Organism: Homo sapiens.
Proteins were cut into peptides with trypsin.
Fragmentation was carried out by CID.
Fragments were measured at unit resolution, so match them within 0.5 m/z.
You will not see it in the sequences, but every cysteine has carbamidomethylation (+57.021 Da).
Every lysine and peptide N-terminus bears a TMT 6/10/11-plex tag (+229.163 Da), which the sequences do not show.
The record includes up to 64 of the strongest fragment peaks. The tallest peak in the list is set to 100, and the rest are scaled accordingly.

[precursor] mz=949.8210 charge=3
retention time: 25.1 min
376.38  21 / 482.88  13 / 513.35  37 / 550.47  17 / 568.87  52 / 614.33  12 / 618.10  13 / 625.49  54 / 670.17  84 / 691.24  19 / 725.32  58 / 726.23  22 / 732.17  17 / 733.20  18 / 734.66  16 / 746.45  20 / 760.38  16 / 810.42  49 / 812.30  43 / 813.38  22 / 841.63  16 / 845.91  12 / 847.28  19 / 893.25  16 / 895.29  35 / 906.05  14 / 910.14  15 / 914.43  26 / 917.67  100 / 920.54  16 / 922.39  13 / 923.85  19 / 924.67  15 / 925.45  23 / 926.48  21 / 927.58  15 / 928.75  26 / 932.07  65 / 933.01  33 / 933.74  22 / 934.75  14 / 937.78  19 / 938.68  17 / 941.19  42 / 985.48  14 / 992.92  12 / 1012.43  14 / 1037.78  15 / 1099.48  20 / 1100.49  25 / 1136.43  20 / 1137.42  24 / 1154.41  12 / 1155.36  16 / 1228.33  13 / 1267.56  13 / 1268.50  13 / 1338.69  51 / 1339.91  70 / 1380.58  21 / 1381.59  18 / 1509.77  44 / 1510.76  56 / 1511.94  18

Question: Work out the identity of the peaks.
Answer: 376.38 y(1) +K | 513.35 y(2) +H | 725.32 y(4) +PD | 812.30 y(5) +S | 925.45 y(6) +L | 1012.43 y(7) +S | 1099.48 y(8) +S | 550.47 y(8)²⁺ | 1338.69 y(11) +PAA | 670.17 y(11)²⁺ | 734.66 y(12)²⁺ +E | 847.28 y(14)²⁺ +LL | 933.74 y(16)²⁺ +AT | 618.10 b(4) | 732.17 b(5) +N | 895.29 b(6) +Y | 1154.41 b(9) +SAT | 1267.56 b(10) +L | 1380.58 b(11) +L | 691.24 b(11)²⁺ | 1509.77 b(12) +E | 1136.43 b(9)-H2O | 1137.42 b(9)-NH3 | 746.45 b(12)-H2O²⁺ | 726.23 y(4)+i | 813.38 y(5)+i | 1268.50 b(10)+i | 1381.59 b(11)+i

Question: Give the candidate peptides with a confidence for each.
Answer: {"SEGDNYSATLLEPAASSLSPDHK": 0.99}

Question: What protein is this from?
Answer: PALM2-AKAP2 fusion protein (PALM2AKAP2, Q9Y2D5), residues 208 to 230.

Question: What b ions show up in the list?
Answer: b4, b5, b6, b9, b10, b11 and b12.

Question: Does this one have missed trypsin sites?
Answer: No missed cleavages.